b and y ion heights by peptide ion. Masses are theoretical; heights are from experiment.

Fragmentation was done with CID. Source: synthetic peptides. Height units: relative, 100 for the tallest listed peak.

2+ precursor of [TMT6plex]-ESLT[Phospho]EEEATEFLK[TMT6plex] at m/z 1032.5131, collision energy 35
359.213 14.3 (b1)
376.276 58.5 (y1)
446.245 11.4 (b2)
469.281 1.4 (y6^2)
489.360 18.6 (y2)
559.329 15.7 (b3)
598.324 2.9 (y8^2)
636.428 35.7 (y3)
662.845 2.9 (y9^2)
740.343 5.7 (b4)
753.352 5.7 (y10^2)
765.471 18.6 (y4)
809.894 2.9 (y11^2)
853.410 12.9 (y12^2)
866.518 21.4 (y5)
869.385 10.0 (b5)
937.556 100.0 (y6)
998.428 24.3 (b6)
1066.598 25.7 (y7)
1127.471 17.1 (b7)
1195.641 35.7 (y8)
1198.508 11.4 (b8)
1299.555 2.9 (b9)
1324.683 71.4 (y9)
1428.598 5.7 (b10)
1505.697 4.3 (y10)
1575.667 2.9 (b11)
1618.781 4.3 (y11)
1688.750 12.9 (b12)
1705.813 5.7 (y12)

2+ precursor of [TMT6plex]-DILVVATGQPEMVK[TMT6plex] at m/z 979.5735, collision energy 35
345.197 15.7 (b1)
376.276 46.1 (y1)
458.281 23.6 (b2)
475.344 12.4 (y2)
559.807 5.6 (y8^2)
571.365 46.1 (b3)
595.326 3.4 (y9^2)
606.385 11.2 (y3)
670.434 69.7 (b4)
694.394 3.4 (y11^2)
735.427 9.0 (y4)
750.937 6.7 (y12^2)
769.502 62.9 (b5)
807.479 2.2 (y13^2)
832.480 100.0 (y5)
840.539 51.7 (b6)
941.587 43.8 (b7)
960.539 21.4 (y6)
998.608 7.9 (b8)
1017.560 44.9 (y7)
1118.608 49.4 (y8)
1126.667 48.3 (b9)
1189.645 65.2 (y9)
1223.720 5.6 (b10)
1288.713 49.4 (y10)
1352.762 7.9 (b11)
1387.782 27.0 (y11)
1483.803 4.5 (b12)
1500.866 13.5 (y12)
1582.871 14.6 (b13)
1613.950 5.6 (y13)

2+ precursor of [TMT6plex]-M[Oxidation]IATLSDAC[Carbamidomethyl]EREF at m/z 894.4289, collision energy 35
649.788 1.0 (y11^2)
747.368 1.0 (b11^2)
811.340 11.0 (y6)
862.491 100.0 (b6)
977.518 4.0 (b7)
1013.399 1.0 (y8)
1227.531 1.0 (y10)
1298.568 1.0 (y11)
1411.652 1.0 (y12)

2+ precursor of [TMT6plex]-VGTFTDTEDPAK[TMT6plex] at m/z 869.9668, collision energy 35
329.239 3.0 (b1)
376.276 22.0 (y1)
386.260 2.0 (b2)
447.313 4.0 (y2)
487.308 3.0 (b3)
544.366 100.0 (y3)
634.376 3.0 (b4)
659.393 3.0 (y4)
735.424 2.0 (b5)
788.435 2.0 (y5)
850.451 19.0 (b6)
889.483 12.0 (y6)
951.498 1.0 (b7)
1004.510 2.0 (y7)
1080.541 3.0 (b8)
1105.557 2.0 (y8)
1195.568 49.0 (b9)
1363.658 1.0 (b11)
1410.695 1.0 (y11)

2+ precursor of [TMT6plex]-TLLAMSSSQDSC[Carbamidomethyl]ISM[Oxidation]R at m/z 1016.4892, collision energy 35
444.302 33.3 (b2)
557.386 50.0 (b3)
628.423 66.7 (b4)
759.464 50.0 (b5)
769.333 66.7 (y6)
846.496 33.3 (b6)
1186.483 16.7 (y10)
1263.645 100.0 (b10)
1273.515 33.3 (y11)
1404.555 16.7 (y12)
1475.592 33.3 (y13)

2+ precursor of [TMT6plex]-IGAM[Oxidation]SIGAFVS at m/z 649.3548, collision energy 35
352.187 16.7 (y3)
480.245 50.0 (y5)
593.329 50.0 (y6)
618.348 66.7 (b4)
818.464 100.0 (b6)
946.523 100.0 (b8)
1093.591 50.0 (b9)

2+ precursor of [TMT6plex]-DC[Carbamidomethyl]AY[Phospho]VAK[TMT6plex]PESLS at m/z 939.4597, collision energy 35
345.197 14.0 (b1)
505.228 7.0 (b2)
532.261 15.0 (y5)
576.265 6.0 (b3)
673.833 100.0 (b7^2)
722.359 2.0 (b8^2)
767.365 1.0 (y11^2)
786.880 28.0 (b9^2)
819.295 11.0 (b4)
830.396 7.0 (b10^2)
886.938 25.0 (b11^2)
889.519 20.0 (y6)
918.363 12.0 (b5)
960.556 11.0 (y7)
989.400 15.0 (b6)
1059.625 7.0 (y8)
1302.654 4.0 (y9)
1346.658 31.0 (b7)
1373.692 4.0 (y10)
1533.722 4.0 (y11)

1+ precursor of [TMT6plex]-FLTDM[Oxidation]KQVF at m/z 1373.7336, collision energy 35
521.308 3.0 (y4)
591.370 4.0 (b3)
668.344 3.0 (y5)
783.371 100.0 (y6)
981.528 10.0 (b6)
1109.586 49.0 (b7)
1208.655 92.0 (b8)

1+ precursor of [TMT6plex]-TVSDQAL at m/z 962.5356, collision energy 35
331.218 11.0 (b1)
430.286 17.0 (b2)
517.318 11.0 (b3)
632.345 100.0 (b4)
760.404 29.0 (b5)
831.441 24.0 (b6)

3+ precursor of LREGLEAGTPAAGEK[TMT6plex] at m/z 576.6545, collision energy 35
270.192 2.0 (b2)
281.674 1.0 (y3^2)
317.192 3.0 (y4^2)
349.695 1.0 (b6^2)
376.276 31.0 (y1)
385.214 2.0 (b7^2)
399.235 2.0 (b3)
401.237 100.0 (y6^2)
413.725 2.0 (b8^2)
451.761 3.0 (y7^2)
456.257 2.0 (b4)
464.248 17.0 (b9^2)
480.272 4.0 (y8^2)
505.318 23.0 (y2)
512.775 7.0 (b10^2)
515.790 5.0 (y9^2)
548.293 28.0 (b11^2)
562.340 87.0 (y3)
569.341 4.0 (b5)
583.812 2.0 (b12^2)
612.323 13.0 (b13^2)
633.377 19.0 (y4)
676.844 25.0 (b14^2)
698.383 4.0 (b6)
704.414 11.0 (y5)
729.885 2.0 (y13^2)
769.420 5.0 (b7)
801.467 22.0 (y6)
807.936 2.0 (y14^2)
826.442 4.0 (b8)
927.489 42.0 (b9)
1095.579 3.0 (b11)

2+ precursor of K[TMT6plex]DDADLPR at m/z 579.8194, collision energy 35
175.119 7.0 (y1)
272.172 5.0 (y2)
385.256 94.0 (y3)
387.695 2.0 (b5^2)
473.292 29.0 (b2)
492.764 2.0 (b7^2)
500.283 6.0 (y4)
588.319 37.0 (b3)
659.356 1.0 (b4)
686.347 23.0 (y6)
774.383 100.0 (b5)
887.467 14.0 (b6)
984.520 4.0 (b7)

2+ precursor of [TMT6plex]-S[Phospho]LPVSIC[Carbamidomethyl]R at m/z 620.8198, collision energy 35
175.119 2.0 (y1)
317.671 3.0 (y5^2)
335.150 11.0 (y2)
366.197 1.0 (y6^2)
397.169 34.0 (b1)
448.234 9.0 (y3)
510.253 5.0 (b2)
535.266 26.0 (y4)
607.305 5.0 (b3)
634.334 2.0 (y5)
706.374 23.0 (b4)
731.387 100.0 (y6)
793.406 1.0 (b5)
844.471 72.0 (y7)
906.490 3.0 (b6)
1066.521 5.0 (b7)

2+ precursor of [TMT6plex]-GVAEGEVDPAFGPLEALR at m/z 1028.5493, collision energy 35
359.240 2.0 (y3)
386.260 3.0 (b2)
457.297 3.0 (b3)
586.340 7.0 (b4)
643.361 1.0 (b5)
698.420 1.0 (y6)
755.441 4.0 (y7)
772.404 9.0 (b6)
871.472 5.0 (b7)
902.509 2.0 (y8)
986.499 92.0 (b8)
1070.599 100.0 (y10)
1154.589 2.0 (b10)
1185.626 3.0 (y11)
1284.695 3.0 (y12)
1301.657 3.0 (b11)
1358.679 1.0 (b12)
1470.759 5.0 (y14)
1599.801 2.0 (y15)
1670.838 2.0 (y16)
1697.858 2.0 (b15)
1881.980 1.0 (b17)

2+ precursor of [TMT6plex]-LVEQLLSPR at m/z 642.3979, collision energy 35
272.172 15.0 (y2)
343.254 61.0 (b1)
359.204 19.0 (y3)
442.323 39.0 (b2)
472.288 15.0 (y4)
571.365 69.0 (b3)
585.372 14.0 (y5)
699.424 46.0 (b4)
713.430 68.0 (y6)
812.508 66.0 (b5)
842.473 57.0 (y7)
925.592 70.0 (b6)
941.541 100.0 (y8)
1012.624 61.0 (b7)
1109.677 13.0 (b8)